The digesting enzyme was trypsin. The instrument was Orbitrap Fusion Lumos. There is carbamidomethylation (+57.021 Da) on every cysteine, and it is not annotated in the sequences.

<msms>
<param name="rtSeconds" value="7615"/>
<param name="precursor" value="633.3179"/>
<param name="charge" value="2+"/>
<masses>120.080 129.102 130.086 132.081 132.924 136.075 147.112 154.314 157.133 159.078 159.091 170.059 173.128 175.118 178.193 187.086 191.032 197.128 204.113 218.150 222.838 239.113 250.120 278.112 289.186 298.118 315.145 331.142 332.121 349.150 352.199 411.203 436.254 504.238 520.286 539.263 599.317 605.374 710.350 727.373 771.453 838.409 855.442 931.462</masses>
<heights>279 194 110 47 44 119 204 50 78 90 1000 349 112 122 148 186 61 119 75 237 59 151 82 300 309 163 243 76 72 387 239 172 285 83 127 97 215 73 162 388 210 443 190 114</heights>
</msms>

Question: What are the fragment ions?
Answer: imm F (120.080) | y1-H2O (129.102) | y1-NH3 (130.086) | imm Y (136.075) | y1 (147.112) | imm W (159.091) | a2 (197.128) | y2 (218.150) | y3 (289.186) | internal WQ (315.145) | b3 (411.203) | y4 (436.254) | b4 (539.263) | y5 (599.317) | y6-NH3 (710.350) | y6 (727.373) | y7-NH3 (838.409) | y7 (855.442)

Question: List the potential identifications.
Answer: (pyro)-QIWQQYFAAK
Confidence: very high, 98%

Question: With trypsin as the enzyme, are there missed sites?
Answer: The peptide contains none.

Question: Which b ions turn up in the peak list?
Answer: b3 and b4.

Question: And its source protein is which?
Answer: ATP synthase mitochondrial F1 complex assembly factor 1 (ATPAF1, Q5TC12), residues 163 to 172.